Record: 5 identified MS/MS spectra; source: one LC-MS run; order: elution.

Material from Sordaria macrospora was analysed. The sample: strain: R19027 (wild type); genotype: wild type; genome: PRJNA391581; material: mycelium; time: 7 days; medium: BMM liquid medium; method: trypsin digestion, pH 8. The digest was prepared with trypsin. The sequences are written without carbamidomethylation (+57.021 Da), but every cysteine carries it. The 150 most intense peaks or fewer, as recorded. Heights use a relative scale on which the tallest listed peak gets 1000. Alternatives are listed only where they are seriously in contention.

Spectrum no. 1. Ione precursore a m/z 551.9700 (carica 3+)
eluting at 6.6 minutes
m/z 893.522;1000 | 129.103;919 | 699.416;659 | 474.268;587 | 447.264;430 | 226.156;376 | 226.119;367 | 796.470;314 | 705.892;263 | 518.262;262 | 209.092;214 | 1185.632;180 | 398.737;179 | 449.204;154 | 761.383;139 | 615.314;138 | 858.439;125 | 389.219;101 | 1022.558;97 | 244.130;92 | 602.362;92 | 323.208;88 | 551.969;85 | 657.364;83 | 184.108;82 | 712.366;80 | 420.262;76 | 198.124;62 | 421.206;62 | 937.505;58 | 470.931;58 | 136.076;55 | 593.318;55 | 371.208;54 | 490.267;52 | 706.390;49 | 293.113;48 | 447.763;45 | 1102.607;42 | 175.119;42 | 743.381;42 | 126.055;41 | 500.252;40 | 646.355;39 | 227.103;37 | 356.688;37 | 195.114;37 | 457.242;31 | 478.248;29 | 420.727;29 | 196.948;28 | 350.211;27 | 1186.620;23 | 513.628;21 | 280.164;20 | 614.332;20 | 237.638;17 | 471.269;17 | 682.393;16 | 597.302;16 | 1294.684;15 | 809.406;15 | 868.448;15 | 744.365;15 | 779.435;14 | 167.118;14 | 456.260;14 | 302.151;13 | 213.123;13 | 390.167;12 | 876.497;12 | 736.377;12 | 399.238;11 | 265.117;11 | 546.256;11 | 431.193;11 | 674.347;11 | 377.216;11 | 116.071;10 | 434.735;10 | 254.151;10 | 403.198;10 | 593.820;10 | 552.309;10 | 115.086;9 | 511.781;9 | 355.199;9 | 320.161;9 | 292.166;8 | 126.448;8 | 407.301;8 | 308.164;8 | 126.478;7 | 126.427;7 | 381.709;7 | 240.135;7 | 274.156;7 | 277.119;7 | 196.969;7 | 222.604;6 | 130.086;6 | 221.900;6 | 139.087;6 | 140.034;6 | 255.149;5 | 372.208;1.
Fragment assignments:
m/z 175.119: y1 +R
m/z 377.216: y3 +TT
m/z 474.268: y4 +P
m/z 237.638: y4++
m/z 602.362: y5 +K
m/z 699.416: y6 +P
m/z 350.211: y6++
m/z 796.470: y7 +P
m/z 398.737: y7++
m/z 893.522: y8 +P
m/z 447.264: y8++
m/z 1022.558: y9 +E
m/z 511.781: y9++
m/z 1185.632: y10 +Y
m/z 593.318: y10++
m/z 657.364: y11++ +K
m/z 705.892: y12++ +P
m/z 470.931: y12+++
m/z 513.628: y13+++ +K
m/z 244.130: b2 +DK
m/z 761.383: b6
m/z 858.439: b7 +P
m/z 478.248: b8++ +P
m/z 456.260: y4-H2O
m/z 457.242: y4-NH3
m/z 682.393: y6-NH3
m/z 779.435: y7-NH3
m/z 876.497: y8-NH3
m/z 226.119: b2-H2O
m/z 227.103: b2-NH3
m/z 614.332: b5-H2O
m/z 615.314: b5-NH3
m/z 308.164: b5-NH3++
m/z 743.381: b6-H2O
m/z 744.365: b6-NH3
m/z 421.206: b7-NH3++
m/z 518.262: b9-NH3++
m/z 551.969: parent+++
m/z 167.118: int(PP-CO)
m/z 195.114: int(PP)
m/z 226.156: int(KP)
m/z 265.117: int(YE-CO)
m/z 292.166: int(KY)
m/z 293.113: int(YE)
m/z 323.208: int(PPK)
m/z 389.219: int(PKY)
m/z 390.167: int(YEP)
m/z 420.262: int(PPPK)
m/z 712.366: int(PKYEPP)
m/z 136.076: immonium Y
m/z 399.238: y7++ iso1
m/z 447.763: y8++ iso1
m/z 471.269: y12+++ iso1
m/z 593.820: y10++ iso1
m/z 706.390: y12++ iso1
Ranked matches:
1) DKPKYEPPPKPTTR - 98%
PTMs: none
Explained intensity: 75%
Backbone bonds with an ion: 12 of 13
Observed mass: 1652.888 Da

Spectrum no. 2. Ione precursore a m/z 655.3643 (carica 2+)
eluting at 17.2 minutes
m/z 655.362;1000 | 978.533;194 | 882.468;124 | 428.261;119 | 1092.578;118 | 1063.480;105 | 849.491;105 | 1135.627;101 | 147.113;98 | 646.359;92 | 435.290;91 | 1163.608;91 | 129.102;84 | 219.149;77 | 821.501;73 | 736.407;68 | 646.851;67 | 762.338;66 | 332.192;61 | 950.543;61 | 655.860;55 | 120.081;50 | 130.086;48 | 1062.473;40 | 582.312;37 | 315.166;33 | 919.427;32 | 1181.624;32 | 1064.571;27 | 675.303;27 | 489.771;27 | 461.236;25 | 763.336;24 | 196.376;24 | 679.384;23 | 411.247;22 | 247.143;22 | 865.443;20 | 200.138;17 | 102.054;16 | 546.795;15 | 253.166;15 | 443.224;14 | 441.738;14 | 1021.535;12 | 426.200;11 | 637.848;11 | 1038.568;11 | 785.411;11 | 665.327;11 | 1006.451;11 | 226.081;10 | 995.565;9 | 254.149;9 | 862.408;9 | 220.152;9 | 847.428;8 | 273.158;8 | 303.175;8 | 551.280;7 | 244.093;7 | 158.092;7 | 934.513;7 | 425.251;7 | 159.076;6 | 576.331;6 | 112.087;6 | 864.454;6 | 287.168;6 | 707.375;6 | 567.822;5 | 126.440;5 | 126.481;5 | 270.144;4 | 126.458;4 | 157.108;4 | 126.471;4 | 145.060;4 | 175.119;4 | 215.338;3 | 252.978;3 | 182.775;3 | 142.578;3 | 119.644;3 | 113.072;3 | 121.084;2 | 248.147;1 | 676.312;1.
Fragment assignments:
m/z 147.113: y1 +K
m/z 332.192: y3 +NA
m/z 461.236: y4 +E
m/z 785.411: y8
m/z 882.468: y9 +P
m/z 441.738: y9++
m/z 1038.568: y10 +R
m/z 576.331: y11++ +I
m/z 159.076: b2 +GT
m/z 428.261: b4 +IR
m/z 679.384: b7 +PPG
m/z 736.407: b8 +G
m/z 849.491: b9 +I
m/z 425.251: b9++
m/z 978.533: b10 +E
m/z 489.771: b10++
m/z 1092.578: b11 +N
m/z 546.795: b11++
m/z 1163.608: b12 +A
m/z 582.312: b12++
m/z 129.102: y1-H2O
m/z 130.086: y1-NH3
m/z 200.138: y2-H2O
m/z 315.166: y3-NH3
m/z 443.224: y4-H2O
m/z 864.454: y9-H2O
m/z 865.443: y9-NH3
m/z 1021.535: y10-NH3
m/z 567.822: y11-NH3++
m/z 254.149: b3-H2O
m/z 303.175: b6-NH3++
m/z 821.501: a9
m/z 950.543: a10
m/z 1135.627: a12
m/z 646.359: parent-H2O++
m/z 646.851: parent-NH3++
m/z 655.362: parent++
m/z 226.081: int(EN-H2O)
m/z 244.093: int(EN)
m/z 551.280: int(PPGGIE)
m/z 102.054: immonium E
m/z 112.087: immonium R-NH3
m/z 655.860: parent++ iso1
Ranked matches:
1) GTIRPPGGIENAK - 99%
PTMs: none
Explained intensity: 78%
Backbone bonds with an ion: 10 of 12
Observed mass: 1308.714 Da
Likely interfering peptide: FVGSGVSGGEEGAR (2+, m/z 654.81): y1 175.119, b2 247.143, y7 675.303, y8 762.338, b11 1006.451, y12 1062.473

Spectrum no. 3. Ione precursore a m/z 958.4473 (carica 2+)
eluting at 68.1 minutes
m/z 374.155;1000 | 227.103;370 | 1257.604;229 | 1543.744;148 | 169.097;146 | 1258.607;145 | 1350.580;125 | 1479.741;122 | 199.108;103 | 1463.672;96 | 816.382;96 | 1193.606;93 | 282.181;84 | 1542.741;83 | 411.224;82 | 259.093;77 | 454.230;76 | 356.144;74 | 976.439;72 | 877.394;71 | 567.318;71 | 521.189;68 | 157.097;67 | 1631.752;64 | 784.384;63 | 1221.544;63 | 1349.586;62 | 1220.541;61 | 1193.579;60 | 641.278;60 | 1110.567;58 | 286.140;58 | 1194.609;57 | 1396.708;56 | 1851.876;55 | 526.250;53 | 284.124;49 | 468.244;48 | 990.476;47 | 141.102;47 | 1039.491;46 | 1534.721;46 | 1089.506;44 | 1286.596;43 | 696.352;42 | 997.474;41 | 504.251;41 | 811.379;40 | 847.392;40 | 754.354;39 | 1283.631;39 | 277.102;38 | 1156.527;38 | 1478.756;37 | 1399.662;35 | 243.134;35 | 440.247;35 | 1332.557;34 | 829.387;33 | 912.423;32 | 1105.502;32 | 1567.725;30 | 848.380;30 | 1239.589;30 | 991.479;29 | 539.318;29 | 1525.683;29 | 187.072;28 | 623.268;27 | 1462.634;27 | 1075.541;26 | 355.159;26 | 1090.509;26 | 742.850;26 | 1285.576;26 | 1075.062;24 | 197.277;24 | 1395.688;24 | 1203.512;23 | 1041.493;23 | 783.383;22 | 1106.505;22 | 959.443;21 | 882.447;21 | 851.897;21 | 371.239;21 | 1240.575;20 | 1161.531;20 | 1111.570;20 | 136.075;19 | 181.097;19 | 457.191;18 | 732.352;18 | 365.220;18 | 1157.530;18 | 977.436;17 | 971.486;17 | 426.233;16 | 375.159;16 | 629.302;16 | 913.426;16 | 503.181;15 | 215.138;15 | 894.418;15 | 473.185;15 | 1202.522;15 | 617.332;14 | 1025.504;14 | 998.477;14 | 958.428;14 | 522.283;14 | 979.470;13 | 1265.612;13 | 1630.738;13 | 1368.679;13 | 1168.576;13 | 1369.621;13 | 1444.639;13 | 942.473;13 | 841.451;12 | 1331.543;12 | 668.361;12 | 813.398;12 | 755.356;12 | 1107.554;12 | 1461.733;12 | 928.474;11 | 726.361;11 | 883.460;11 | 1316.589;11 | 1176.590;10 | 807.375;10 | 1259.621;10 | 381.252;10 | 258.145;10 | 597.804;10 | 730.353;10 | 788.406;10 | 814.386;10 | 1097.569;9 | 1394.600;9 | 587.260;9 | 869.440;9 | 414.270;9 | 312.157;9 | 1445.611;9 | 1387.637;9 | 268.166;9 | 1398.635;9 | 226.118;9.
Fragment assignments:
m/z 277.102: y2 +EE
m/z 374.155: y3 +P
m/z 521.189: y4 +M[Oxidation]
m/z 877.394: y7 +KDL
m/z 990.476: y8 +L
m/z 1105.502: y9 +D
m/z 1220.541: y10 +D
m/z 1349.586: y11 +E
m/z 1462.634: y12 +L
m/z 1630.738: y14 +PA
m/z 157.097: b2 +VG
m/z 286.140: b3 +E
m/z 454.230: b5 +PA
m/z 567.318: b6 +L
m/z 696.352: b7 +E
m/z 811.379: b8 +D
m/z 1039.491: b10 +DL
m/z 1395.688: b13 +KDL
m/z 1542.741: b14 +M[Oxidation]
m/z 259.093: y2-H2O
m/z 356.144: y3-H2O
m/z 457.191: y4-CH4SO
m/z 503.181: y4-H2O
m/z 813.398: y7-CH4SO
m/z 1156.527: y10-CH4SO
m/z 1202.522: y10-H2O
m/z 1203.512: y10-NH3
m/z 1285.576: y11-CH4SO
m/z 1331.543: y11-H2O
m/z 1332.557: y11-NH3
m/z 1444.639: y12-H2O
m/z 1445.611: y12-NH3
m/z 807.375: y14-NH3++
m/z 1525.683: b14-NH3
m/z 258.145: a3
m/z 426.233: a5
m/z 539.318: a6
m/z 668.361: a7
m/z 783.383: a8
m/z 282.181: int(PAL)
m/z 284.124: int(GEP)
m/z 355.159: int(GEPA)
m/z 411.224: int(EPAL)
m/z 473.185: int(LEDD)
m/z 504.251: int(KDLM[Oxidation])
m/z 526.250: int(PALED)
m/z 641.278: int(PALEDD)
m/z 375.159: y3 iso1
m/z 991.479: y8 iso1
m/z 1106.505: y9 iso1
m/z 1157.530: y10-CH4SO iso1
m/z 1221.544: y10 iso1
m/z 1543.744: b14 iso1
Ranked matches:
1) VGEPALEDDLKDLM[Oxidation]PEE - 99%
PTMs: oxidation on M14
Explained intensity: 46%
Backbone bonds with an ion: 11 of 16
Observed mass: 1914.880 Da

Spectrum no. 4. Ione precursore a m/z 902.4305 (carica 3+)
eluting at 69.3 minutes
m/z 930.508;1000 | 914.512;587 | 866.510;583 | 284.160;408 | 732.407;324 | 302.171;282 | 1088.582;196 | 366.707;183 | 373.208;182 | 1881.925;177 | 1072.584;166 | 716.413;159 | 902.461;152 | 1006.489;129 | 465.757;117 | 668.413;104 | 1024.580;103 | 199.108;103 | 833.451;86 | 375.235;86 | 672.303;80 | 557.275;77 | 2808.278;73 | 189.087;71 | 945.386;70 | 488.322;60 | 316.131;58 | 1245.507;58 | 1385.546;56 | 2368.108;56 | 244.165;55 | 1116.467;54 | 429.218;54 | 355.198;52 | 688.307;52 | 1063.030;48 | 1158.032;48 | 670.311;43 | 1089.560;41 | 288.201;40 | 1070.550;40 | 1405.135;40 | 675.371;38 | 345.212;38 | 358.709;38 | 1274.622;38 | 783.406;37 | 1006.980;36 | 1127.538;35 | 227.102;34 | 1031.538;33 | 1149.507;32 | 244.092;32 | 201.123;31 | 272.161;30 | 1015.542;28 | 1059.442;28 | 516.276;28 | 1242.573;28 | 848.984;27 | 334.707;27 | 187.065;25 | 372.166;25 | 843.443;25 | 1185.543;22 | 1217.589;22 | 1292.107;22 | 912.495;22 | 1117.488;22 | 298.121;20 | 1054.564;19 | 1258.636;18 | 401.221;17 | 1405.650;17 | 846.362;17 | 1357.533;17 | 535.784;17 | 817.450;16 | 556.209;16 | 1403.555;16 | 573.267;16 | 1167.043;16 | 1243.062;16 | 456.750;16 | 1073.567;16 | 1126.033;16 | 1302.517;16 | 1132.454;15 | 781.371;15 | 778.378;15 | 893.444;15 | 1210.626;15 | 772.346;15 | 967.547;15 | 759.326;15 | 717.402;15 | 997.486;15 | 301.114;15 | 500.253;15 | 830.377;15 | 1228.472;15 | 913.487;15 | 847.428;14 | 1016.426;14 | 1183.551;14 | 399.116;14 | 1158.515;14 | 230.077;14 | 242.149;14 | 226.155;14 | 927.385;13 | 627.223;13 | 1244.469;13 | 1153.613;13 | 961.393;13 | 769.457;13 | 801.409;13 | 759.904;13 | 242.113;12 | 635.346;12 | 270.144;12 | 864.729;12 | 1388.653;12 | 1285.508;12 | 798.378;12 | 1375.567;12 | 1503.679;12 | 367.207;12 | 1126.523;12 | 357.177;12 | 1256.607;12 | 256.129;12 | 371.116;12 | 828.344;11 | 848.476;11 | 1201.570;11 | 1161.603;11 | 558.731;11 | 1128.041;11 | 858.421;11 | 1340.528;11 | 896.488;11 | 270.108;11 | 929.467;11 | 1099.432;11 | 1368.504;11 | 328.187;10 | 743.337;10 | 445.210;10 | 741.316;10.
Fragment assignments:
m/z 288.201: y2 +IR
m/z 375.235: y3 +S
m/z 488.322: y4 +L
m/z 635.346: y5 +M[Oxidation]
m/z 732.407: y6 +P
m/z 366.707: y6++
m/z 833.451: y7 +T
m/z 930.508: y8 +P
m/z 465.757: y8++
m/z 516.276: y9++ +T
m/z 1088.582: y10 +G
m/z 1167.043: y22++
m/z 189.087: b2 +TS
m/z 302.171: b3 +L
m/z 373.208: b4 +A
m/z 801.409: b8
m/z 929.467: b9 +Q
m/z 668.413: y6-CH4SO
m/z 334.707: y6-CH4SO++
m/z 769.457: y7-CH4SO
m/z 866.510: y8-CH4SO
m/z 912.495: y8-H2O
m/z 913.487: y8-NH3
m/z 456.750: y8-H2O++
m/z 1024.580: y10-CH4SO
m/z 535.784: y10-H2O++
m/z 1153.613: y11-CH4SO
m/z 1158.032: y22-H2O++
m/z 1158.515: y22-NH3++
m/z 284.160: b3-H2O
m/z 355.198: b4-H2O
m/z 783.406: b8-H2O
m/z 1185.543: b12-NH3
m/z 345.212: a4
m/z 199.108: int(TP)
m/z 201.123: int(SL)
m/z 230.077: int(DN)
m/z 242.149: int(LQ)
m/z 244.092: int(QD)
m/z 256.129: int(APS)
m/z 272.161: int(SLA)
m/z 298.121: int(PSM-H2O)
m/z 301.114: int(ADN)
m/z 316.131: int(PSM)
m/z 357.177: int(LQD)
m/z 429.218: int(PSML)
m/z 445.210: int(PM[Oxidation]LS)
m/z 557.275: int(PSMLQ)
m/z 672.303: int(PSMLQD)
m/z 367.207: y6++ iso1
Ranked matches:
1) TSLAPSMLQDSADNGEGTPTPM[Oxidation]LSIR - 90%
PTMs: oxidation on M22
Explained intensity: 58%
Backbone bonds with an ion: 14 of 25
Observed mass: 2704.270 Da

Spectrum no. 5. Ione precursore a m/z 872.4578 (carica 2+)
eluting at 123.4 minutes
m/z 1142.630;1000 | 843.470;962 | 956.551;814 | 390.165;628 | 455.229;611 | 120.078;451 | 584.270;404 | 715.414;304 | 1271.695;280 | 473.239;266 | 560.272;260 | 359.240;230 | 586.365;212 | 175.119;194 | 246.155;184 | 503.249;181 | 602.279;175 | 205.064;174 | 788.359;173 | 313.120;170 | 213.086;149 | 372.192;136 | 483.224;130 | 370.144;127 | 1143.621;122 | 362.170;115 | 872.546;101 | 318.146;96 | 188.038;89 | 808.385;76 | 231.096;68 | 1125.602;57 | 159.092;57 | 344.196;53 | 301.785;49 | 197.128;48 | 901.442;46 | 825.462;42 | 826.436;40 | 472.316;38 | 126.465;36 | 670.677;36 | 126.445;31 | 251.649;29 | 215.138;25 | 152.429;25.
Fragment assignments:
m/z 175.119: y1 +R
m/z 246.155: y2 +A
m/z 359.240: y3 +L
m/z 472.316: y4 +I
m/z 586.365: y5 +N
m/z 715.414: y6 +E
m/z 843.470: y7 +Q
m/z 956.551: y8 +L
m/z 1142.630: y9 +W
m/z 372.192: b3 +[Gln->pyro-Glu]-QFL
m/z 473.239: b4 +T
m/z 602.279: b5 +E
m/z 788.359: b6 +W
m/z 901.442: b7 +L
m/z 825.462: y7-H2O
m/z 826.436: y7-NH3
m/z 1125.602: y9-NH3
m/z 455.229: b4-H2O
m/z 584.270: b5-H2O
m/z 344.196: a3
m/z 197.128: int(LT-H2O)
m/z 213.086: int(TE-H2O)
m/z 215.138: int(LT)
m/z 231.096: int(TE)
m/z 120.078: immonium F
m/z 159.092: immonium W
Ranked matches:
1) [Gln->pyro-Glu]-QFLTEWLQENILAR - 99%
PTMs: cyclisation to pyroglutamate on the N-terminus
Explained intensity: 71%
Backbone bonds with an ion: 11 of 13
Observed mass: 1742.901 Da